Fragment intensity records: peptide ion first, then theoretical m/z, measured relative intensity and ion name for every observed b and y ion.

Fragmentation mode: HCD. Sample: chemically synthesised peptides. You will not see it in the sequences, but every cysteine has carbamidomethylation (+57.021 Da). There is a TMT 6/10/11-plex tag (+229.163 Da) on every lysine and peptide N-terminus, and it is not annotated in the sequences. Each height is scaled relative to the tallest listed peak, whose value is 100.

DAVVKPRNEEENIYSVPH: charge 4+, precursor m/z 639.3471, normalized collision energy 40
156.077   100% y1
253.130   68% y2
345.197   11% b1
408.932   1% b7^3
416.234   6% b2
486.318   13% b5^2
489.961   4% b9^3
515.303   7% b3
532.975   6% b10^3
575.989   22% b11^3
614.004   100% b12^3
651.698   20% b13^3
706.053   5% b14^3
734.438   5% b9^2
735.063   4% b15^3
798.959   5% b10^2
863.480   14% b11^2
920.502   82% b12^2
971.629   2% b5
977.044   11% b13^2
1058.576   5% b14^2

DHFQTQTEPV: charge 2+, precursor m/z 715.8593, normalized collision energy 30
118.086   3% y1
215.139   100% y2
345.197   3% b1
429.719   6% b5^2
482.256   8% b2
493.748   25% b6^2
544.272   14% b7^2
608.793   25% b8^2
629.324   12% b3
657.320   4% b9^2
757.383   20% b4
858.431   9% b5
986.489   12% b6
1087.537   6% b7
1216.580   35% b8

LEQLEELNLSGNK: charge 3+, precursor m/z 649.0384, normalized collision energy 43
343.254   17% b1
376.276   47% y1
472.297   40% b2
490.319   18% y2
547.340   60% y3
600.355   100% b3
634.372   82% y4
713.440   55% b4
747.456   12% y5
842.482   62% b5
861.499   8% y6
971.525   60% b6
1084.609   7% b7
1198.652   6% b8

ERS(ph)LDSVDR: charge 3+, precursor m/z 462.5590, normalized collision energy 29
175.119   75% y1
258.161   29% b2^2
290.146   7% y2
341.660   51% b3^2
359.213   5% b1
389.214   12% y3
455.715   100% b5^2
476.246   86% y4
499.231   7% b6^2
514.232   4% y8^2
548.766   4% b7^2
591.273   36% y5
606.279   58% b8^2
704.357   25% y6

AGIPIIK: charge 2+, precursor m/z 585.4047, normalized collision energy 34
301.207   11% b1
350.252   1% y4^2
358.229   27% b2
376.276   20% y1
471.313   76% b3
489.360   12% y2
568.366   1% b4
602.444   2% y3
681.450   8% b5
699.497   100% y4
794.534   7% b6
869.602   12% y6

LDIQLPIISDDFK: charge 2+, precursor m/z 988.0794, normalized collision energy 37
343.254   14% b1
376.276   20% y1
458.281   84% b2
523.344   54% y2
571.365   32% b3
638.371   28% y3
699.424   100% b4
753.398   8% y4
812.508   54% b5
840.430   24% y5
909.561   5% b6
953.514   16% y6
1022.645   11% b7
1066.598   4% y7
1135.729   7% b8
1163.651   70% y8
1276.735   13% y9
1337.788   4% b10
1404.794   5% y10
1452.815   6% b11
1517.878   6% y11
1599.883   1% b12
1632.905   3% y12

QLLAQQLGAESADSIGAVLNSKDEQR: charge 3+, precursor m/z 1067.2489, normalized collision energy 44
175.119   16% y1
303.178   27% y2
358.229   100% b1
432.220   31% y3
471.313   85% b2
547.247   4% y4
553.294   2% y7^2
584.397   93% b3
655.434   66% b4
783.493   45% b5
823.457   4% y13^2
904.505   5% y5
911.551   33% b6
991.537   7% y6
1024.635   9% b7
1081.657   8% b8
1088.556   7% y19^2
1105.580   8% y7
1152.694   3% b9
1218.664   12% y8
1281.736   2% b10
1317.732   3% y9
1388.770   4% y10
1445.791   14% y11
1645.907   5% y13
1760.934   2% y14

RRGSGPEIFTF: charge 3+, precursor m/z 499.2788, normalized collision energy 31
166.086   29% y1
267.134   20% y2
420.754   3% b6^2
485.275   100% b7^2
541.817   65% b8^2
615.351   75% b9^2
665.875   14% b10^2